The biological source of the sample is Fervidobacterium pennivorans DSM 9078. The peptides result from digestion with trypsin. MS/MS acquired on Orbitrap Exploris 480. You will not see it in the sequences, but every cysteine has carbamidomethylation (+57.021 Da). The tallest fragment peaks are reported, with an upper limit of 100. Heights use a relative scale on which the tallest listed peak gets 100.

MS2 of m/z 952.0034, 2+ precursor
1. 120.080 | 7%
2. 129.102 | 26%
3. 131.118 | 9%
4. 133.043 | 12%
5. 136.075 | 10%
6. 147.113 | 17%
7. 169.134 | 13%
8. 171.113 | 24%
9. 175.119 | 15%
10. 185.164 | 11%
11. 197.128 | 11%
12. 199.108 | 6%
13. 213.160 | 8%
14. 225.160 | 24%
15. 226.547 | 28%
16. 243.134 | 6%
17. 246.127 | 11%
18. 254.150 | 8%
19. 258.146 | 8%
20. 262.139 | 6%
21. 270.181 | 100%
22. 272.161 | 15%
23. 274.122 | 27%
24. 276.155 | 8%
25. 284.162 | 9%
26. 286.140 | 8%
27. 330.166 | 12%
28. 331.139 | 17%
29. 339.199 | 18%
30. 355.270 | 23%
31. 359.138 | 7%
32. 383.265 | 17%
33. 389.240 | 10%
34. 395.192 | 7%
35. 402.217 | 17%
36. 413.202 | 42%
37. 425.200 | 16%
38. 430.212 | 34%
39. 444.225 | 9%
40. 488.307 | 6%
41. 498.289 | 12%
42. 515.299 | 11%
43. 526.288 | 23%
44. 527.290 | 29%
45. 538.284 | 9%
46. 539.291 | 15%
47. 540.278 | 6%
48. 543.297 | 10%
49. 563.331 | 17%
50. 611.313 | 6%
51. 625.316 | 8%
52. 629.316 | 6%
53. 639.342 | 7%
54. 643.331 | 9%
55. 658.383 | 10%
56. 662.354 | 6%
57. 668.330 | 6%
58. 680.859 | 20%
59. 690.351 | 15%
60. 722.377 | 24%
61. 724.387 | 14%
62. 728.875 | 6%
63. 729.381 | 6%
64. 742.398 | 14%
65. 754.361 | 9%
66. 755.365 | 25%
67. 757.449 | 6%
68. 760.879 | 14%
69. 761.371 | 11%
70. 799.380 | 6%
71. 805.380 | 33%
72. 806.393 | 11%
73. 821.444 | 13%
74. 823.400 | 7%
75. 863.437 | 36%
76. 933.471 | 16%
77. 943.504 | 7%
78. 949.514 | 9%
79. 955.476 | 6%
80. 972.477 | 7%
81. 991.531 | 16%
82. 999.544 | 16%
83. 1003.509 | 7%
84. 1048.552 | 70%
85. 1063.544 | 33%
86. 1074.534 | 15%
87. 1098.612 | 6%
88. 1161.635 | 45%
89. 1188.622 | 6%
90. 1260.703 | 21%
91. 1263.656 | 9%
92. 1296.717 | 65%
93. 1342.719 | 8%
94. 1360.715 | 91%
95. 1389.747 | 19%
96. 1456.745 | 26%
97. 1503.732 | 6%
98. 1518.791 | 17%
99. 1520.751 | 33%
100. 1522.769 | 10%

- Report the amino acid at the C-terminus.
  Lysine, written K.

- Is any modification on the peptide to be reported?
  Yes, the peptide is modified: oxidation on M13.

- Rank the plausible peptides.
  IGVICPTVNQVSM(ox)VLEK
Certainty: 99%

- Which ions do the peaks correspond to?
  [(147.113, "y(1) +K"), (276.155, "y(2) +E"), (389.240, "y(3) +L"), (488.307, "y(4) +V"), (722.377, "y(6) +SM(ox)"), (821.444, "y(7) +V"), (949.514, "y(8) +Q"), (1063.544, "y(9) +N"), (1263.656, "y(11) +TV"), (1360.715, "y(12) +P"), (680.859, "y(12)^2"), (1520.751, "y(13) +C"), (760.879, "y(13)^2"), (171.113, "b(2) +IG"), (270.181, "b(3) +V"), (383.265, "b(4) +I"), (543.297, "b(5) +C"), (129.102, "y(1)-H2O"), (258.146, "y(2)-H2O"), (757.449, "y(7)-CH4SO"), (999.544, "y(9)-CH4SO"), (1098.612, "y(10)-CH4SO"), (1296.717, "y(12)-CH4SO"), (1342.719, "y(12)-H2O"), (1456.745, "y(13)-CH4SO"), (1503.732, "y(13)-NH3"), (728.875, "y(13)-CH4SO^2"), (355.270, "a(4)"), (515.299, "a(5)"), (943.504, "p-NH3^2"), (359.138, "internal CPT"), (430.212, "internal GVIC"), (540.278, "internal PTVNQ"), (639.342, "internal PTVNQV"), (133.043, "immonium C(cam)"), (729.381, "y(13)-CH4SO^2 iso1")]

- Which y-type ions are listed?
  y1, y2, y3, y4, y6, y7, y8, y9, y11, y12 and y13.

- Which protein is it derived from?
  tRNA (adenine(58)-N(1))-methyltransferase TrmI (Ferpe_1947, H9UEQ3), residues 195 to 211.

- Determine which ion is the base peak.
  The signal at m/z 270.181 corresponds to b(3), namely the first 3 residues (IGV), charge 1+.